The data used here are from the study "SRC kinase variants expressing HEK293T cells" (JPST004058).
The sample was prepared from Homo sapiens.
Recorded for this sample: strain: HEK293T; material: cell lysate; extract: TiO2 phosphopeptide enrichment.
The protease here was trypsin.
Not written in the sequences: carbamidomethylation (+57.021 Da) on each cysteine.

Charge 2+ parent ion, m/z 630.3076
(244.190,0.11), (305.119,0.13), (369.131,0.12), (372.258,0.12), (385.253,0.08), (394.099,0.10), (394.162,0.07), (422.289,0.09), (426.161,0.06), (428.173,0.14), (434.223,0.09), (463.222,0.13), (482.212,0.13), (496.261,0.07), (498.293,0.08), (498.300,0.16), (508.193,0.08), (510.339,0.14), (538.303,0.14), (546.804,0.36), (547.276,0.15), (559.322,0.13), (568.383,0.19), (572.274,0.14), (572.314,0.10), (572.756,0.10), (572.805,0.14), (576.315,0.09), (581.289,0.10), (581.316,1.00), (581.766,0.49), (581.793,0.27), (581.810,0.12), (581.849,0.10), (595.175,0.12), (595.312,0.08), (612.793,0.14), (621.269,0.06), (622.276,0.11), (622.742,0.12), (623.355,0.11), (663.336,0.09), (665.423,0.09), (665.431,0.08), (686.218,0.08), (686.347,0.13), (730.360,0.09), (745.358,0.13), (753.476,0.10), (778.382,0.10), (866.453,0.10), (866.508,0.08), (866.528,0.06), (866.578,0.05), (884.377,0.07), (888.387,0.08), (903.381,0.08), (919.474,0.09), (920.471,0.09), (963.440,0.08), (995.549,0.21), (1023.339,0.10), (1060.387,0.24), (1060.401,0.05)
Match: S(+79.97)PENSPPVKPK
Assignment confidence: 99%
Formula: C52H87N14O20P
Calculated monoisotopic mass: 1258.5959 Da
Precursor error: +3.8 ppm
Bonds covered: 6 of 10
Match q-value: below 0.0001
Measured neutral mass: 1258.601 Da
Residues the ladder does not order: N4-S5, P7-V8, K9-K11
Identified fragments:
(244.190,0.11) [?], (305.119,0.13) [?], (369.131,0.12) [?], (372.258,0.12) [y3], (385.253,0.08) [?], (394.099,0.10) [b3], (394.162,0.07) [?], (422.289,0.09) [?], (426.161,0.06) [?], (428.173,0.14) [internal PENS], (434.223,0.09) [?], (463.222,0.13) [?], (482.212,0.13) [?], (496.261,0.07) [?], (498.293,0.08) [?], (498.300,0.16) [?], (508.193,0.08) [?], (510.339,0.14) [?], (538.303,0.14) [?], (546.804,0.36) [y10²⁺], (547.276,0.15) [?], (559.322,0.13) [?], (568.383,0.19) [y5], (572.274,0.14) [?], (572.314,0.10) [?], (572.756,0.10) [?], (572.805,0.14) [?], (576.315,0.09) [?], (581.289,0.10) [?], (581.316,1.00) [p-H3PO4²⁺], (581.766,0.49) [?], (581.793,0.27) [?], (581.810,0.12) [?], (581.849,0.10) [?], (595.175,0.12) [b5], (595.312,0.08) [?], (612.793,0.14) [?], (621.269,0.06) [?], (622.276,0.11) [?], (622.742,0.12) [?], (623.355,0.11) [?], (663.336,0.09) [?], (665.423,0.09) [?], (665.431,0.08) [y6], (686.218,0.08) [?], (686.347,0.13) [?], (730.360,0.09) [?], (745.358,0.13) [?], (753.476,0.10) [?], (778.382,0.10) [?], (866.453,0.10) [?], (866.508,0.08) [y8], (866.528,0.06) [?], (866.578,0.05) [?], (884.377,0.07) [?], (888.387,0.08) [?], (903.381,0.08) [?], (919.474,0.09) [?], (920.471,0.09) [?], (963.440,0.08) [?], (995.549,0.21) [y9], (1023.339,0.10) [?], (1060.387,0.24) [?], (1060.401,0.05) [?]